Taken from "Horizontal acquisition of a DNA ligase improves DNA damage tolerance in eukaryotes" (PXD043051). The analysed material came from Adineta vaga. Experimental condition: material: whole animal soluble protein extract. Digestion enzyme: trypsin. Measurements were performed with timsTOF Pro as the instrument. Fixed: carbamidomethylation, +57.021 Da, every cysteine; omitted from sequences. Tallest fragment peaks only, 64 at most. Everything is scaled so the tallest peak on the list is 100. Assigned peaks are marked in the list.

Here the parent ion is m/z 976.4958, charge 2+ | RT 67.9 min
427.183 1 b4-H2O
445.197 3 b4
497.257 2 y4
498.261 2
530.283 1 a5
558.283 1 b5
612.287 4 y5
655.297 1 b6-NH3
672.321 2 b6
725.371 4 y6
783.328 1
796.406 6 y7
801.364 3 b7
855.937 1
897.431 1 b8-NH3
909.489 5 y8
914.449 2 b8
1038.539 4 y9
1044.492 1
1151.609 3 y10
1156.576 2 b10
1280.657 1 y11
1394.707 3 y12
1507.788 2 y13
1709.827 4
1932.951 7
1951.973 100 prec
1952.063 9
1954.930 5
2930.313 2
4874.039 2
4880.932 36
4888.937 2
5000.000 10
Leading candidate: LESDINELEIALDHANR (0.99)
Modifications: none
Elemental formula: C82H134N24O31
Calculated monoisotopic mass: 1950.9647 Da
Precursor mass error: +6.3 ppm
Cleavages seen: 10 of 16
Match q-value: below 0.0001
Order taken from the database: L1-D4, H14-R17